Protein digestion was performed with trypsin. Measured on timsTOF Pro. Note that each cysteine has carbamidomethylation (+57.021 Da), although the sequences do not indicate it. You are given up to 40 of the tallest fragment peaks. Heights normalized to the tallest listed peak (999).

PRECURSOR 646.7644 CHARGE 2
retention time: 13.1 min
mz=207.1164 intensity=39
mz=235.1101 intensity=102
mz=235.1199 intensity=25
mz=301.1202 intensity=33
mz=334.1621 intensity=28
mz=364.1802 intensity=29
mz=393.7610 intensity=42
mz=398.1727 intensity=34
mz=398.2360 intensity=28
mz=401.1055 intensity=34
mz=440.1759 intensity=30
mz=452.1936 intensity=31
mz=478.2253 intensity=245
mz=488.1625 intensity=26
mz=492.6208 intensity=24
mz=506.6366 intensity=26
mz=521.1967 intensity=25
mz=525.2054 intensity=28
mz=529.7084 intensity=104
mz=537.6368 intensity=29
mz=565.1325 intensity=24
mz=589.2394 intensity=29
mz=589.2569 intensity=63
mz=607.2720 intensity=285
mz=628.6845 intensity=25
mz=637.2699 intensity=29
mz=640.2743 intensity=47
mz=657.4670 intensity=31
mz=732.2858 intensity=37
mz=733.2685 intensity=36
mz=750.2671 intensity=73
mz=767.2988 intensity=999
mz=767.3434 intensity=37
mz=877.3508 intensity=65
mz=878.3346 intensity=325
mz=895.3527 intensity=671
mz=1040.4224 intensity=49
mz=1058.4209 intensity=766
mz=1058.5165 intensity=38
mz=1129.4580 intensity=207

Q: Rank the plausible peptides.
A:
  YAYQCESTDR [99%]

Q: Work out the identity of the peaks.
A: 207.1164: a2, 235.1101: b2, 398.1727: b3, 478.2253: y4, 521.1967: y8-NH3 2+, 529.7084: y8 2+, 589.2569: y5-H2O, 607.2720: y5, 750.2671: y6-NH3, 767.2988: y6, 877.3508: y7-H2O, 878.3346: y7-NH3, 895.3527: y7, 1040.4224: y8-H2O, 1058.4209: y8, 1129.4580: y9